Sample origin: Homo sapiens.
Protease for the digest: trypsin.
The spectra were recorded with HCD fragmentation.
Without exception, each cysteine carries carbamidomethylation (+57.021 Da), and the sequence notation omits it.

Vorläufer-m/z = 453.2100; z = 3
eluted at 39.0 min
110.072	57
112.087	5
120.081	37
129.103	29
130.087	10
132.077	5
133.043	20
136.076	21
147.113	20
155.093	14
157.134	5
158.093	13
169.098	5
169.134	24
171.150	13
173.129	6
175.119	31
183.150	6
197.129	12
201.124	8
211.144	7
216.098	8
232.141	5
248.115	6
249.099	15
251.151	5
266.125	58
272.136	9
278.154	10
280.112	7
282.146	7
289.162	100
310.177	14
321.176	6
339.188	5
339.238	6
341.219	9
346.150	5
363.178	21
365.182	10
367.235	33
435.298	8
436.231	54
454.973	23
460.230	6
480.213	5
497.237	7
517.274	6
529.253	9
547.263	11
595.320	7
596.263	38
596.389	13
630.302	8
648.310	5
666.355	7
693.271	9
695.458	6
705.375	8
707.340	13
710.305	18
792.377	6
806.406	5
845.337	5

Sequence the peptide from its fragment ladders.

The precursor at m/z 453.2100, charge 3+, has a neutral mass of 1356.608 Da.

y ladder, starting at 19.018 for water plus a proton, read from the C-terminus:
y1 175.119: +156.101 = R
y2 232.141: +57.022 = G
y3 289.162: +57.021 = G
y4 436.231: +147.069 = F
y5 596.263: +160.032 = C(+57.02)
y6 710.305: +114.042 = N
Intact peptide (MH+) less the final y ion: 647.31 = a gap, not read here

The b ions, taken from the N-terminus, build up from a proton (1.007):
b2 266.125: +265.118 = maybe H + Q; order not shown
b3 363.178: +97.053 = P
b4 460.230: +97.052 = P
b5 547.263: +87.033 = S
b6 648.310: +101.047 = T

Putting the steps together: [265.118]PPSTNCFGGR. This is not a full sequence.

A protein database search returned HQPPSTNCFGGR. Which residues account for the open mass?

Gap 265.118 -> HQ (265.117)
Whole peptide: calculated 1356.599 Da, measured 1356.608.

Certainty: 0.99
Fragment matches: 289.162 is y3+, 266.125 is b2+, 110.072 is immonium H, 436.231 is y4+, 596.263 is y5+, 120.081 is immonium F, 175.119 is y1+, 363.178 is b3+, 133.043 is immonium C(cam), 710.305 is y6+, 249.099 is b2-NH3+, 158.093 is y1-NH3+, 547.263 is b5+, 529.253 is b5-H2O+, 272.136 is y3-NH3+, 630.302 is b6-H2O+, 216.098 is TN internal, 497.237 is PPSTN internal, 282.146 is PPS internal, 460.230 is b4+, 248.115 is b2-H2O+, 232.141 is y2+, 648.310 is b6+, 346.150 is b3-NH3+, 112.087 is immonium R-NH3